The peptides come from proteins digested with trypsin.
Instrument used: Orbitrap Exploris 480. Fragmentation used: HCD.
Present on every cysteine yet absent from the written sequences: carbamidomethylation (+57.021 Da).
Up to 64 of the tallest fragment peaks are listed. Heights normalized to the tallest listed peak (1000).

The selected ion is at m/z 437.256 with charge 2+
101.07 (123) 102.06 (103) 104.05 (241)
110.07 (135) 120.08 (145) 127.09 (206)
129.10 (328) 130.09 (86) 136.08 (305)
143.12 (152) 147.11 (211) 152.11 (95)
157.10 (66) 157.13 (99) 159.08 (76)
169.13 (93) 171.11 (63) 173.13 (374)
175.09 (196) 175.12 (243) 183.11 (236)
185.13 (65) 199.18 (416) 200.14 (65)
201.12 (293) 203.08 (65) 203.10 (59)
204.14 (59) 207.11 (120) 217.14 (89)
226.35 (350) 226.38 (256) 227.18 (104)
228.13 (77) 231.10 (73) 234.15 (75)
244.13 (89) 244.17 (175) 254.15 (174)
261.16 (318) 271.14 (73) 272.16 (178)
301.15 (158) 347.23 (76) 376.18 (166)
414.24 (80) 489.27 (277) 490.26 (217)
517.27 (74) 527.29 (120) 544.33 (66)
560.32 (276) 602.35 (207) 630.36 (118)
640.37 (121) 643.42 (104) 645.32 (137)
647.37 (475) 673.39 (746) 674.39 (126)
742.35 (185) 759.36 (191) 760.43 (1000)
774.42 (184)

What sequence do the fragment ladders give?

Precursor m/z 437.256 at 2+ works out to 872.497 Da neutral mass.

y ladder, read from the C-terminal end, beginning with water plus a proton (19.018):
y1 147.11: +128.09 = K
y2 261.16: +114.05 = N
y3 376.18: +115.02 = D
y4 489.27: +113.09 = L/I
y5 602.35: +113.08 = L/I
y6 673.39: +71.04 = A
y7 760.43: +87.04 = S
Delta mass, final y ion to intact peptide (MH+): 113.07 = L/I

The b ladder begins at 1.007 (a proton) and is read from the N-terminus:
b2 201.12: +200.11 = maybe L/I + S, or T + V; order not shown
b3 272.16: +71.04 = A

The spectrum matches ISALLDNK, whose calculated mass is 872.497 Da. The steps do not tell L from I, so the letters chosen there are not shown by the ladders.

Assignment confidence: 99%
Annotated peaks:
y1: 147.11
y2: 261.16
y3: 376.18
y4: 489.27
y5: 602.35
y6: 673.39
y7: 760.43
b2: 201.12
b3: 272.16
y1-18: 129.10
y1-17: 130.09
y2-17: 244.13
b2-18: 183.11
b3-18: 254.15
a2: 173.13
a3: 244.17